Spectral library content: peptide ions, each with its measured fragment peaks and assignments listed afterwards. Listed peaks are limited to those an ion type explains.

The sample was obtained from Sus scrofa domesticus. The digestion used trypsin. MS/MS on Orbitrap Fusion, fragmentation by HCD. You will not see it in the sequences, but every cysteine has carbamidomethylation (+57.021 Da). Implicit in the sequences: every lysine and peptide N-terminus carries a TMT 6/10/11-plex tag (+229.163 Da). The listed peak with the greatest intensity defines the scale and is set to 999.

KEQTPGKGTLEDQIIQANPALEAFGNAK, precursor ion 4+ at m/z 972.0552
(738.43,999) b14^3|(618.38,875) y4|(700.73,715) b13^3|(836.48,576) y6|(818.81,551) b16^3|(1050.60,524) b13^2|(765.44,519) y5|(376.28,496) y1|(986.57,495) b12^2|(776.12,474) b15^3|
(658.05,407) b12^3|(1107.14,400) b14^2|(230.17,388) tag ion|(965.52,333) y7|(447.31,327) y2|(561.36,259) y3|(1163.68,247) b15^2|(1078.61,222) y8|(880.50,206) b18^3|(1246.70,184) y10|
(169.10,175) int. PA|(842.49,166) b17^3|(282.18,160) int. PAL|(929.55,126) b11^2 isotope|(945.58,119) b4|(411.22,112) int. PALE|(242.15,108) int. QI|(1227.71,93) b16^2|(1320.24,90) b18^2|(141.10,88) int. PA-28|
(314.15,88) int. QAN|(120.08,86) imm(F)|(929.05,85) b11^2|(473.29,82) b4^2|(623.85,81) y10^2|(864.53,75) b10^2|(283.14,73) int. ANP
Confidence in the match: very strong

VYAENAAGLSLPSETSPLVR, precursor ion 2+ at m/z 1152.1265
(230.17,999) tag ion|(329.24,713) b1|(301.24,520) a1|(492.30,426) b2|(806.42,363) b5|(692.38,334) b4|(985.53,297) y9|(175.12,281) y1|(563.34,274) b3|(877.46,254) b6|
(948.50,164) b7|(1143.62,153) precursor-17^2|(1005.52,145) b8|(484.32,141) y4|(672.40,123) y6|(464.31,110) a2|(1186.65,107) y11 isotope|(467.30,106) y4-17|(1205.64,94) b10|(664.39,91) a4|
(1356.75,85) y13 isotope|(571.36,82) y5|(535.34,80) a3|(1185.64,78) y11|(1355.75,78) y13|(1119.60,77) b9 isotope|(211.14,74) int. LP|(1118.60,72) b9|(1427.79,59) y14 isotope|(183.15,56) int. LP-28|
(849.47,56) a6|(1098.61,55) y10|(1426.78,51) y14|(257.16,50) y2-17|(1300.70,45) b11-18|(968.51,44) y9-17|(778.43,43) a5|(158.09,36) y1-17|(1090.61,36) a9|(310.21,35) int. PLV|
(274.19,34) y2|(314.13,34) int. PSE
Confidence in the match: very strong